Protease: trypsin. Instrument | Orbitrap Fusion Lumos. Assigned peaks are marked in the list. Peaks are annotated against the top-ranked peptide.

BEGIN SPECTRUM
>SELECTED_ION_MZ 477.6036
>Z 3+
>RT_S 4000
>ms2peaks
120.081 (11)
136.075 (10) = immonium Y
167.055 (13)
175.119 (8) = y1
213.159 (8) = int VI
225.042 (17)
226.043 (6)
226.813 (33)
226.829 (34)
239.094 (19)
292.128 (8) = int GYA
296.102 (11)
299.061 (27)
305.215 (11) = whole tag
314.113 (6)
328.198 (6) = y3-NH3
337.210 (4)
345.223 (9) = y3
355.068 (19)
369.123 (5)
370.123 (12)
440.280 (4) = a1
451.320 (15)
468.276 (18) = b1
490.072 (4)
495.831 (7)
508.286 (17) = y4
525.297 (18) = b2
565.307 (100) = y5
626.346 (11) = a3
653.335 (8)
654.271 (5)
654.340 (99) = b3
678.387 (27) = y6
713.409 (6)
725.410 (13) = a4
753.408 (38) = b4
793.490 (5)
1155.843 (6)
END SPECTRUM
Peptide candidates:
  [TMTpro]-YGEVIGYAVR (99%)
Modifications: a TMTpro tag on the N-terminus | Mass error: -0.0 ppm | Intensity explained: 60% | Bond coverage: 8 of 9 | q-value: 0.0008